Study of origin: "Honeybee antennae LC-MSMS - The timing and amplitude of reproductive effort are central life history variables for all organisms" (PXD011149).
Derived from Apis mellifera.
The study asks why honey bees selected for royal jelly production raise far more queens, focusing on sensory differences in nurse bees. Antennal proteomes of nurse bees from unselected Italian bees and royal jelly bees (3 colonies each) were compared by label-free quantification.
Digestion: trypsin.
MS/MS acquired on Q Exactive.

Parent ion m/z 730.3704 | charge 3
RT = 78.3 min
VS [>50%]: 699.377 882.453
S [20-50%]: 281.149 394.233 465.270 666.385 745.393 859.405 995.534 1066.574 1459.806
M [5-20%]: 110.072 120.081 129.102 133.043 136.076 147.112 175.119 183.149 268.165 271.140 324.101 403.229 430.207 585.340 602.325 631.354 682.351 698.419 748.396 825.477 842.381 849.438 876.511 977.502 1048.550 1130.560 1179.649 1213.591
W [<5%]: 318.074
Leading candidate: LGPLGFLSTEDTVC(+57.02)PGNNGLK [90%]
Elemental formula: C95H153N25O32S; Monoisotopic mass: 2188.0834 Da; Error: +2.7 ppm; Explained intensity: 36%; Backbone bonds with an ion: 8 of 20; Residues whose order the peaks leave open: L1-P3, L4-F6, S8-D11, T12-V13, G16-L20
Marked peaks: 120.081 imm F | 129.102 y1-H2O | 133.043 imm C(cam) | 147.112 y1 | 268.165 b3 | 430.207 y8++ | 585.340 b6 | 602.325 y6 | 682.351 y7-NH3 | 698.419 b7 | 699.377 y7 | 842.381 y8-NH3 | 859.405 y8 | 1130.560 b11 | 1213.591 b12-H2O